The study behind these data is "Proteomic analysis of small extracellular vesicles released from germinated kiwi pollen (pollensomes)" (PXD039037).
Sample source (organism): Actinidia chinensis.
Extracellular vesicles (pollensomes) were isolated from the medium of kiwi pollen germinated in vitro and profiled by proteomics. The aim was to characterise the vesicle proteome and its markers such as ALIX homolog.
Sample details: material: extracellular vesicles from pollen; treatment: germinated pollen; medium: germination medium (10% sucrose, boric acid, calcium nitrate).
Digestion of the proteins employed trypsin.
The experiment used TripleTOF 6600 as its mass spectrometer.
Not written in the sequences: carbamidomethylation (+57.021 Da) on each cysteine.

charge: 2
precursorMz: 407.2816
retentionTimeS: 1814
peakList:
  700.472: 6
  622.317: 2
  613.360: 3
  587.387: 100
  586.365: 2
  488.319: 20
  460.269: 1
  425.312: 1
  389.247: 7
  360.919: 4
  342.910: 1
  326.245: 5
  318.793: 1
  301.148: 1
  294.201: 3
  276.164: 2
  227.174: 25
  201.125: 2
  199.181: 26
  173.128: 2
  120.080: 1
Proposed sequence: LIVVLTR [almost certain]
Modified residues: none
Elemental formula: C38H72N10O9
Theoretical neutral mass: 812.5484 Da
Mass error: +0.3 ppm
Bond coverage: 5 of 6
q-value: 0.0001
Measured neutral mass: 812.549 Da
Residues the ladder does not order: T6-R7
Annotation: 276.164 [y2 +TR], 389.247 [y3 +L], 488.319 [y4 +V], 587.387 [y5 +V], 294.201 [y5++], 700.472 [y6 +I], 227.174 [b2 +LI], 326.245 [b3 +V], 425.312 [b4 +V], 199.181 [a2]